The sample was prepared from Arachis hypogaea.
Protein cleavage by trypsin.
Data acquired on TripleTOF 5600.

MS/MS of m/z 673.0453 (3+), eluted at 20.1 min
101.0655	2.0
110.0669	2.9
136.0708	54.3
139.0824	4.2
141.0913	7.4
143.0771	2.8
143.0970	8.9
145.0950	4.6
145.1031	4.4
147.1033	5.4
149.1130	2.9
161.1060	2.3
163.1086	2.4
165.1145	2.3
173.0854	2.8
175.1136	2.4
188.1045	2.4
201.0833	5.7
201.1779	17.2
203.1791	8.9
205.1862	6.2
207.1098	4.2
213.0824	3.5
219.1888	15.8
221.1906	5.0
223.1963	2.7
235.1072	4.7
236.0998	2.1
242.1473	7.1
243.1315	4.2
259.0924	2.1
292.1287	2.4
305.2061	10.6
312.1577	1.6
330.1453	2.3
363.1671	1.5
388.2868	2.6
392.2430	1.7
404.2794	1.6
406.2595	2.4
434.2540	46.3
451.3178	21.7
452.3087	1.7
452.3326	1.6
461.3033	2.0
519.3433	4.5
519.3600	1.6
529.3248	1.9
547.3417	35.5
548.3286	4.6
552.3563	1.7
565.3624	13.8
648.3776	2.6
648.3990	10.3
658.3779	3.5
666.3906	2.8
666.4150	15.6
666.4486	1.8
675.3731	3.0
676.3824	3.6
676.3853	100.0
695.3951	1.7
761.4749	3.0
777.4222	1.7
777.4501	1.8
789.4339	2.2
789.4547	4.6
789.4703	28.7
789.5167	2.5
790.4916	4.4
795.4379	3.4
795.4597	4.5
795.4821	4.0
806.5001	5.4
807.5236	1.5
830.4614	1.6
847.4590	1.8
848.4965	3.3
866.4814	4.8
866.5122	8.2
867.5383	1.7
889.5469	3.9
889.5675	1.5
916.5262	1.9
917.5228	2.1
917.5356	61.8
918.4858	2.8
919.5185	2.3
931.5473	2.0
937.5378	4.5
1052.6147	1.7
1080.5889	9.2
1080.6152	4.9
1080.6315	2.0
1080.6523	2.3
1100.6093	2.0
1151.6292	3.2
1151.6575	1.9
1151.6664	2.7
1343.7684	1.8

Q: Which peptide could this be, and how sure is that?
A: {"(+304.21)-ELELQYAAETNK(+304.21)": "99%"}

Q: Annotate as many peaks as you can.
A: 363.17: int. QYA; 406.26: a1; 434.25: b1; 451.32: y1; 519.34: a2; 529.32: b2-H2O; 547.34: b2; 548.33: y2-NH3; 565.36: y2; 648.38: a3; 648.40: y3-H2O; 658.38: b3-H2O; 666.42: y3; 676.38: b3; 761.47: a4; 777.45: y4-H2O; 789.47: b4; 795.46: y4; 866.48: y5; 917.52: b5; 919.52: y6-H2O; 937.54: y6; 1080.59: b6; 1100.61: y7; 1151.63: b7

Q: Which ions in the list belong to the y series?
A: y1, y2, y3, y4, y5, y6 and y7.